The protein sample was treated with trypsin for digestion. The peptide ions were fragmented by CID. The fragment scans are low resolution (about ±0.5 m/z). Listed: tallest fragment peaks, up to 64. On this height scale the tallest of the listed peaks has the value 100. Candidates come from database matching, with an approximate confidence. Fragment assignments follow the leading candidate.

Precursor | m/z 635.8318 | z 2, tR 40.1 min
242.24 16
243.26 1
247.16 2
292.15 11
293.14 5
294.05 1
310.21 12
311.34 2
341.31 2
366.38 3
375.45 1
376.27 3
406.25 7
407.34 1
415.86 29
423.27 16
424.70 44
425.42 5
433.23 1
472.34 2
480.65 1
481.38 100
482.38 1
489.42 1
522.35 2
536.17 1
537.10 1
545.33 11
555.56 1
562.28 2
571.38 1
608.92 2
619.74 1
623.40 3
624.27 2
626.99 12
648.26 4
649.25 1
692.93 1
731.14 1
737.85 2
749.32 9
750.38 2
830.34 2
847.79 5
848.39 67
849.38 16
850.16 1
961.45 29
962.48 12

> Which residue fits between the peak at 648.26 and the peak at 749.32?
gap=101.06; residue=threonine (T); residue mass=101.05

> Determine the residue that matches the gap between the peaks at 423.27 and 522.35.
They sit 99.08 apart, and that matches valine (V) (residue mass 99.07).

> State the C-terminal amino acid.
That is tyrosine (Y).

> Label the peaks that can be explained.
b6 (848.39) | b7 (961.45) | y3 (423.27) | b6+i (849.38) | b7+i (962.48) | y2 (310.21) | precursor-H2O^2 (626.99) | y2-H2O (292.15) | b5 (749.32) | y3-NH3 (406.25) | b4 (648.26) | y5 (623.40) | b5+i (750.38) | y4 (522.35) | b4+i (649.25) | y3-NH3+i (407.34)

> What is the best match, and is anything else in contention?
[TMT6plex]-SAMETVLQY, very strong